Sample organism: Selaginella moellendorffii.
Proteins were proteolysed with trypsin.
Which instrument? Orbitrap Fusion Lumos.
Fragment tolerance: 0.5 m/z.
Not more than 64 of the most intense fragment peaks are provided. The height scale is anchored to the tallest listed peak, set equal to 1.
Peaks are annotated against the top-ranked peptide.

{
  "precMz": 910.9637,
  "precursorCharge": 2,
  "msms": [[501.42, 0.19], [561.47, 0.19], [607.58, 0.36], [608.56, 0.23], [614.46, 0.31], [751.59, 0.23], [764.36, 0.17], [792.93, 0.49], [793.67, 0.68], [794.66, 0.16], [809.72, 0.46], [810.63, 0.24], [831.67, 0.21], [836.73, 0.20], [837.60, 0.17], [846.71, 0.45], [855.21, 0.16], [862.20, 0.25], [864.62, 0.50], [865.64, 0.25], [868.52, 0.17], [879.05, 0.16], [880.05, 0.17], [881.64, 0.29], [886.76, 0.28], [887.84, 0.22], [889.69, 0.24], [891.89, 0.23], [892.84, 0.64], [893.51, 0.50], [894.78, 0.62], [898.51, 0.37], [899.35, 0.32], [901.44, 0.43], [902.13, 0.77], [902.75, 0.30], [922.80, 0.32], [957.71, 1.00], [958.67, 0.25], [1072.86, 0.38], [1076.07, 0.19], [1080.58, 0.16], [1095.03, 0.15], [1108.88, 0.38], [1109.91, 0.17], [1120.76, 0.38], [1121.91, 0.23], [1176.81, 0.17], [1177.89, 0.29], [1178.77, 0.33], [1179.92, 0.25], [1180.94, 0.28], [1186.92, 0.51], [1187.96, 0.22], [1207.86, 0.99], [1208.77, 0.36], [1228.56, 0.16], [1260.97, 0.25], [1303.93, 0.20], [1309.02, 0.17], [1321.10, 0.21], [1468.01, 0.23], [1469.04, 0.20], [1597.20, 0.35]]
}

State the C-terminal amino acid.
K, that is, lysine.

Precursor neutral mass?
1819.913 Da, found by subtracting 1.00728 from the m/z and multiplying the difference by 2.

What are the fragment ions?
501.42  b4
561.47  y4
614.46  b5
864.62  b7
865.64  b7 isotope
902.13  parent-18(2+)
957.71  y8
958.67  y8 isotope
1120.76  y9
1121.91  y9 isotope
1207.86  y10
1208.77  y10 isotope
1468.01  y12
1469.04  y12 isotope
1597.20  y13

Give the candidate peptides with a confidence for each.
* HSEFISYPISVWVEK, probability 99%